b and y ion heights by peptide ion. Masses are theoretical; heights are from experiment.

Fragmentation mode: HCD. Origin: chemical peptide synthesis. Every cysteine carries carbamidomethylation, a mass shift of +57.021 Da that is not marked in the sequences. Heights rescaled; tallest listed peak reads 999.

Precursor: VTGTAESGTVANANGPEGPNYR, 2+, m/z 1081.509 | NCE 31
175.119	122	y(1)
201.123	140	b(2)
258.145	32	b(3)
338.182	106	y(2)
359.193	72	b(4)
430.230	72	b(5)
452.225	30	y(3)
549.278	224	y(4)
559.272	89	b(6)
606.299	750	y(5)
630.292	12	y(12)²⁺
646.304	45	b(7)
703.326	40	b(8)
730.350	12	y(14)²⁺
735.342	40	y(6)
802.377	12	y(16)²⁺
804.373	61	b(9)
832.395	362	y(7)
889.416	646	y(8)
903.442	35	b(10)
974.479	19	b(11)
1003.459	455	y(9)
1074.496	383	y(10)
1159.559	26	b(13)
1188.539	551	y(11)
1259.576	999	y(12)
1358.645	342	y(13)
1459.692	183	y(14)
1516.714	349	y(15)
1603.746	385	y(16)
1732.789	150	y(17)
1803.826	66	y(18)

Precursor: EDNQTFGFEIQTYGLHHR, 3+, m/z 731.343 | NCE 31
175.119	494	y(1)
225.122	102	y(3)²⁺
245.077	193	b(2)
312.178	584	y(2)
359.120	97	b(3)
391.706	95	y(6)²⁺
442.230	71	y(7)²⁺
449.237	466	y(3)
487.178	53	b(4)
506.260	136	y(8)²⁺
562.321	145	y(4)
562.802	226	y(9)²⁺
588.226	35	b(5)
619.342	769	y(5)
627.323	196	y(10)²⁺
700.857	231	y(11)²⁺
729.368	837	y(12)²⁺
782.406	726	y(6)
802.902	520	y(13)²⁺
853.426	426	y(14)²⁺
883.453	999	y(7)
974.477	51	y(16)²⁺
1011.512	935	y(8)
1124.596	361	y(9)
1253.639	188	y(10)
1457.728	117	y(12)

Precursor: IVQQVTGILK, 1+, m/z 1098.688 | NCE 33
147.113	63	y(1)
213.160	131	b(2)
260.197	210	y(2)
341.218	520	b(3)
373.281	57	y(3)
430.302	516	y(4)
469.277	810	b(4)
531.350	999	y(5)
568.345	523	b(5)
630.419	427	y(6)
669.393	168	b(6)
726.414	608	b(7)
758.477	188	y(7)
839.499	493	b(8)
886.536	296	y(8)
952.583	86	b(9)
985.604	82	y(9)

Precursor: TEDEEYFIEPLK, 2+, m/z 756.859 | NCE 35
147.113	548	y(1)
231.098	406	b(2)
260.197	286	y(2)
346.124	230	b(3)
357.250	999	y(3)
475.167	85	b(4)
486.292	207	y(4)
746.445	186	y(6)
909.508	123	y(7)
1038.551	150	y(8)
1282.620	246	y(10)

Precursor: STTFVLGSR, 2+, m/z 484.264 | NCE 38
175.119	183	y(1)
189.087	139	b(2)
262.151	47	y(2)
290.135	32	b(3)
319.172	424	y(3)
432.257	941	y(4)
437.203	11	b(4)
531.325	999	y(5)
678.393	762	y(6)
779.441	656	y(7)
880.489	20	y(8)

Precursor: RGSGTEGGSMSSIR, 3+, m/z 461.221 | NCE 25
175.119	42	y(1)
214.130	3	b(2)
230.119	7	b(5)²⁺
231.637	9	y(4)²⁺
288.203	35	y(2)
294.640	48	b(6)²⁺
297.157	73	y(5)²⁺
301.162	11	b(3)
323.151	96	b(7)²⁺
340.673	41	y(6)²⁺
351.662	44	b(8)²⁺
358.183	66	b(4)
369.184	9	y(7)²⁺
375.235	185	y(3)
395.178	54	b(9)²⁺
397.695	12	y(8)²⁺
459.231	316	b(5)
460.698	5	b(10)²⁺
462.267	999	y(4)
504.214	12	b(11)²⁺
541.251	3	y(11)²⁺
588.274	331	b(6)
593.308	368	y(5)
645.295	149	b(7)
680.340	158	y(6)
702.317	237	b(8)
737.361	121	y(7)
789.349	269	b(9)
794.383	211	y(8)
920.389	20	b(10)
923.425	13	y(9)

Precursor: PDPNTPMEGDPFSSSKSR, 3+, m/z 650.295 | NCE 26
175.119	15	y(1)
213.087	426	b(2)
326.175	56	y(6)²⁺
424.183	27	b(4)
448.235	763	y(8)²⁺
525.230	216	b(5)
534.259	69	y(10)²⁺
564.310	69	y(5)
598.781	90	y(11)²⁺
651.342	221	y(6)
664.301	58	y(12)²⁺
712.827	873	y(13)²⁺
763.351	217	y(14)²⁺
798.410	80	y(7)
820.373	115	y(15)²⁺
868.899	999	y(16)²⁺
895.463	294	y(8)
926.413	123	y(17)²⁺
1054.415	178	b(10)
1067.512	71	y(10)
1196.554	27	y(11)

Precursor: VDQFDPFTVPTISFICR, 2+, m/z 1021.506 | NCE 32
175.119	38	y(1)
215.103	57	b(2)
335.150	45	y(2)
343.161	175	b(3)
448.234	23	y(3)
490.230	38	b(4)
595.302	40	y(4)
605.257	80	b(5)
682.334	124	y(5)
702.309	14	b(6)
719.382	11	y(12)²⁺
795.418	21	y(6)
849.378	23	b(7)
896.466	26	y(7)
950.425	45	b(8)
993.519	999	y(8)
1049.494	24	b(9)
1092.587	148	y(9)
1193.635	134	y(10)
1340.703	48	y(11)
1437.756	522	y(12)
1552.783	82	y(13)
1699.851	25	y(14)

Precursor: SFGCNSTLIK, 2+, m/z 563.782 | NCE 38
147.113	560	y(1)
235.108	470	b(2)
260.197	368	y(2)
292.129	85	b(3)
373.281	242	y(3)
474.329	170	y(4)
561.361	186	y(5)
675.404	352	y(6)
835.434	164	y(7)
892.456	999	y(8)

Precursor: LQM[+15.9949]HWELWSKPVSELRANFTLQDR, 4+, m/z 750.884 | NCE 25
175.119	111	y(1)
242.150	89	b(2)
421.187	17	b(6)²⁺
526.244	30	b(4)
549.293	90	y(14)³⁺
591.992	44	y(15)³⁺
614.284	30	b(9)²⁺
617.339	132	y(10)²⁺
621.002	22	y(16)³⁺
678.332	31	b(10)²⁺
683.029	19	y(17)³⁺
712.324	25	b(5)
720.724	29	y(18)³⁺
725.376	60	y(12)²⁺
726.858	26	b(11)²⁺
763.738	35	y(19)³⁺
774.910	45	y(13)²⁺
823.436	999	y(14)²⁺
841.366	51	b(6)
871.450	70	y(21)³⁺
887.484	75	y(15)²⁺
920.462	131	y(22)³⁺
931.000	80	y(16)²⁺
954.450	93	b(7)
1024.040	30	y(17)²⁺
1140.530	69	b(8)
1227.562	49	b(9)